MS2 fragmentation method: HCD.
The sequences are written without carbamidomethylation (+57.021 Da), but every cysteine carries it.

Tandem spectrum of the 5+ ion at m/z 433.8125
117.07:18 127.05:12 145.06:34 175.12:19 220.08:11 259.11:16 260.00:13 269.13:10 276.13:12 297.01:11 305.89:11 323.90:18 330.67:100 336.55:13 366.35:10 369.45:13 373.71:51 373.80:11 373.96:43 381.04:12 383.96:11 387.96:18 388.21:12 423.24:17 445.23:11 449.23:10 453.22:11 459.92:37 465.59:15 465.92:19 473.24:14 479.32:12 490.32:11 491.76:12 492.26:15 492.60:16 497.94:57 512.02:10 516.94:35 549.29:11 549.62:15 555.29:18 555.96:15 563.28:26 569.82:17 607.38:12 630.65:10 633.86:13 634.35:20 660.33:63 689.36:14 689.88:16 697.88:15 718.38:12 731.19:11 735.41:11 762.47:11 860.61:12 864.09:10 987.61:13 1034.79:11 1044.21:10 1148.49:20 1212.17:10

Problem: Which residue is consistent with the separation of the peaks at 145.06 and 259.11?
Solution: Difference 114.05, in line with asparagine (N) (residue mass 114.04).

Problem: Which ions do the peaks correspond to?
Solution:
y1 +R	175.12
y3 +HH	449.23
y5 +GG	563.28
y6 +P	660.33
y6++	330.67
y9++ +PPK	491.76
y10++ +R	569.82
y11++ +Q	633.86
y12++ +Q	697.88
y12+++	465.59
y13+++ +P	497.94
y14+++ +G	516.94
y15+++ +D	555.29
b2 +SG	145.06
b3 +N	259.11
y12-NH3++	689.36
b2-H2O	127.05
a2	117.07
y12+++ M+1	465.92
y9++ M+1	492.26

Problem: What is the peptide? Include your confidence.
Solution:
#1 SGNQDDGPQQRPPKPGGHHR | 99%

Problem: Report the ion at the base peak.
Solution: m/z 330.67 is due to y6++, that is, the last 6 residues (PGGHHR), charge 2+.